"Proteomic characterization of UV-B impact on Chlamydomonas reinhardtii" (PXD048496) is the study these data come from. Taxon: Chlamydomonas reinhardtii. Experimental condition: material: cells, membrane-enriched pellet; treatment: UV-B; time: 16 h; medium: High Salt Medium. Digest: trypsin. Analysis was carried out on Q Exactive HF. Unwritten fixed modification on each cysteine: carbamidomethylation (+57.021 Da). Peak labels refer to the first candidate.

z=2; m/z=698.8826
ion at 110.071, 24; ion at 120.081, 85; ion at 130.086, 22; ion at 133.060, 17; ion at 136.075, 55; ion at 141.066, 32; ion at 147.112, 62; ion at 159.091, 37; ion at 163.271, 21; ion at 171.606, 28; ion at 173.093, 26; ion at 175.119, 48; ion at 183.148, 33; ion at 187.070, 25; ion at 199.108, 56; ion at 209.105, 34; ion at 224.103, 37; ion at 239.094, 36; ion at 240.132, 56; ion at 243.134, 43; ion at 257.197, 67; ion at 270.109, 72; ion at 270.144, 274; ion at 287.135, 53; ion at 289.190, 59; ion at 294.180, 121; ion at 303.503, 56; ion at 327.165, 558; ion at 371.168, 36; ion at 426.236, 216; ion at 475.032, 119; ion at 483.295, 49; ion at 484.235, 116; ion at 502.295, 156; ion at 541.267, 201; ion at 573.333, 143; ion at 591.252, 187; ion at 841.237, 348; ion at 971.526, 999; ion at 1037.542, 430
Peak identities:
| m/z | ion |
|---|---|
| 147.112 | y1 |
| 289.190 | y3 |
| 502.295 | y6 |
| 573.333 | y7 |
| 971.526 | y13 |
| 199.108 | b2 |
| 270.144 | b3 |
| 327.165 | b4 |
| 426.236 | b5 |
| 1037.542 | b14 |
| 130.086 | y1-NH3 |
Best hit: [Formyl]-GLAGVAGGAAAAAAAAAK, probability 90%
Formula: C59H101N19O20
Calculated mass: 1395.7470 Da
Mass error: +2.6 ppm
Explained intensity: 59%
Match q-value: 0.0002
Protein: Uncharacterized protein (CHLRE_08g380201v5, A0A2K3DHZ1)
Position in protein: 374-391